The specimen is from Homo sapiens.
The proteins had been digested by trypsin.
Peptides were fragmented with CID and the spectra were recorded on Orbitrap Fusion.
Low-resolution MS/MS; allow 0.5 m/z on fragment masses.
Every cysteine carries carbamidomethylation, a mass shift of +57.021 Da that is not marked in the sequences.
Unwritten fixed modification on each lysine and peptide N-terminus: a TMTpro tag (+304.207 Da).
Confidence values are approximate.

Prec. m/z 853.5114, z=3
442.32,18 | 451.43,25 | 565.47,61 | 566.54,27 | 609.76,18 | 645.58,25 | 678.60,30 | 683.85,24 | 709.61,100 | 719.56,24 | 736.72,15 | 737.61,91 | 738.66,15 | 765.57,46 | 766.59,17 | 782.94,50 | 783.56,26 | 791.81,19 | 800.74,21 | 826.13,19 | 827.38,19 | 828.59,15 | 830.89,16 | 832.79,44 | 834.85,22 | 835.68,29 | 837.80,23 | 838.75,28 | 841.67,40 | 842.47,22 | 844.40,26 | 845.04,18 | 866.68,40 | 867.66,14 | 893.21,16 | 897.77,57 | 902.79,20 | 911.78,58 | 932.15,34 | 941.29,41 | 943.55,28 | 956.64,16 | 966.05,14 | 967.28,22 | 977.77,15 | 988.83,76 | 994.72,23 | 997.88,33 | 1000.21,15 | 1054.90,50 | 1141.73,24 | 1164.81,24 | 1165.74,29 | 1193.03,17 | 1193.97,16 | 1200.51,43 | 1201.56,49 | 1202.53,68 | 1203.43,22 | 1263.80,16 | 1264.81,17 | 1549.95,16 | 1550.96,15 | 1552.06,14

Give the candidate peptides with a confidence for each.
1. KPPSISAQFQTSLNK, probability 99%

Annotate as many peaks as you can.
451.43: y1 | 565.47: y2 | 678.60: y3 | 765.57: y4 | 866.68: y5 | 994.72: y6 | 1141.73: y7 | 911.78: y14²⁺ | 737.61: b1 | 645.58: b7²⁺ | 782.94: b9²⁺ | 897.77: b11²⁺ | 941.29: b12²⁺ | 997.88: b13²⁺ | 1054.90: b14²⁺ | 902.79: y14-H2O²⁺ | 932.15: b12-H2O²⁺ | 988.83: b13-H2O²⁺ | 709.61: a1 or b8²⁺ | 738.66: b1 isotope | 766.59: y4 isotope | 867.66: y5 isotope